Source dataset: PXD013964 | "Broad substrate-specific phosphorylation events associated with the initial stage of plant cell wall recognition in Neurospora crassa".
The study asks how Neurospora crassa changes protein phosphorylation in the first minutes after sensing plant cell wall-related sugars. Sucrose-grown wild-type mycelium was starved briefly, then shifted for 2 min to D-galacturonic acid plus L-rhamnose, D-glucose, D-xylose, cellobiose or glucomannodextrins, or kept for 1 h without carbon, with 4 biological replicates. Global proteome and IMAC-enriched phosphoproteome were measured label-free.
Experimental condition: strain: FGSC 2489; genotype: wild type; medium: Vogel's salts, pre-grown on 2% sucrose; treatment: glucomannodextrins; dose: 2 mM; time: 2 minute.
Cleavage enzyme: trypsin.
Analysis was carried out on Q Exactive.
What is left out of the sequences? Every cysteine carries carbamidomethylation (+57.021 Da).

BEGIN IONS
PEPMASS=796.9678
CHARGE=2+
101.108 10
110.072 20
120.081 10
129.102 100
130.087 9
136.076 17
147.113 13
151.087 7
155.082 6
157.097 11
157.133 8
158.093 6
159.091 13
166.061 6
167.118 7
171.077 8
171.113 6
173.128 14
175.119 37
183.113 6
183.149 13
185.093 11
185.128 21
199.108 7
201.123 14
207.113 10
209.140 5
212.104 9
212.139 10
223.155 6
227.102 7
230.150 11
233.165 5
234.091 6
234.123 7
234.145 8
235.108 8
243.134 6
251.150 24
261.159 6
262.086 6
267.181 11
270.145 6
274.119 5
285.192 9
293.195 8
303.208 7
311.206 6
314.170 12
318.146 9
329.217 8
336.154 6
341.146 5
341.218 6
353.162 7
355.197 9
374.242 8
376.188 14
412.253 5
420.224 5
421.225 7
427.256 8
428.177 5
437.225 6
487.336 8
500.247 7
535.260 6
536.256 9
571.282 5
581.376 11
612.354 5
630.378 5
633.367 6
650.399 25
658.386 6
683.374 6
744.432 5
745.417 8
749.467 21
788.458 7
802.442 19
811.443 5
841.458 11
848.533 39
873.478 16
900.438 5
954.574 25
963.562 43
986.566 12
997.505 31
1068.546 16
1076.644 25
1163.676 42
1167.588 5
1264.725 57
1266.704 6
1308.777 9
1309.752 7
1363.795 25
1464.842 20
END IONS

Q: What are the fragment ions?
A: y1 at 175.119, y4 at 487.336, y5 at 650.399, y6 at 749.467, y7 at 848.533, y8 at 963.562, y9 at 1076.644, y10 at 1163.676, y11 at 1264.725, y12 at 1363.795, y13 at 1464.842, b2 at 230.150, b3 at 329.217, b6 at 630.378, y1-17 at 158.093, y5-17 at 633.367, b2-18 at 212.139, b3-18 at 311.206, b4-18 at 412.253, a1 at 101.108, precursor-17^2+ at 788.458, int(DVV) at 314.170, int(LDVV) at 427.256, Imm-Y at 136.076

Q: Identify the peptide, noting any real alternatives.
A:
1. KTVTSLDVVYALKR (prob. 0.99)

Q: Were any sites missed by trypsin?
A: missed=2; after K1 and K13.